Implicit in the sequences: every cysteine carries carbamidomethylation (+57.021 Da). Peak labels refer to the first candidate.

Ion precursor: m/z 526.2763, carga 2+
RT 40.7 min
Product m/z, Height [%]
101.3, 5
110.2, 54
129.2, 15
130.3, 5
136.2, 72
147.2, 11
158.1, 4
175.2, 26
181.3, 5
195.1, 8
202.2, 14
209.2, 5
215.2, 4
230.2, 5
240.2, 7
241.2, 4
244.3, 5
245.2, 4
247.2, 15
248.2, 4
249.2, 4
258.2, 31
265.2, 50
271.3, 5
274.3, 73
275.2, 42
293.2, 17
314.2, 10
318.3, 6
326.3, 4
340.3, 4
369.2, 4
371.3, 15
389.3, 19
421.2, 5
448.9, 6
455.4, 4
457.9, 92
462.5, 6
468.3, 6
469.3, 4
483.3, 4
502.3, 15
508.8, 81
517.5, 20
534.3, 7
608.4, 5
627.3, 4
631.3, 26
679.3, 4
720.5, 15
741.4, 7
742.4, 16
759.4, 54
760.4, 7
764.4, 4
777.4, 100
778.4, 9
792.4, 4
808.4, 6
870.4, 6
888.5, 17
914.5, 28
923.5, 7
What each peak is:
y1-NH3	158.1
y1	175.2
b4(2+)	195.1
a2	247.2
b3-H2O	314.2
b4-H2O	371.3
y7(2+) or b4	389.3
y8(2+)	457.9
prec-H2O(2+)	517.5
y4	534.3
y6	720.5
b7	764.4
y7	777.4
y7 M+1	778.4
y8	914.5
Best hit: HHGGEFVLR
Assignment confidence: 0.99
Mods: none | Molecular formula: C47H70N16O12 | Theoretical neutral mass: 1050.5359 Da | Mass error: +2.0 ppm | Bonds covered: 7 of 8 | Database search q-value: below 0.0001

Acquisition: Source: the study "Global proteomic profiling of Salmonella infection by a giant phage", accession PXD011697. Sample origin: Salmonella phage SPN3US. Sample details: material: cells; medium: M9CA medium with glucose. Protease used: trypsin. The spectra were recorded on Orbitrap Fusion Lumos. Expect fragment mass errors of up to 0.5 m/z.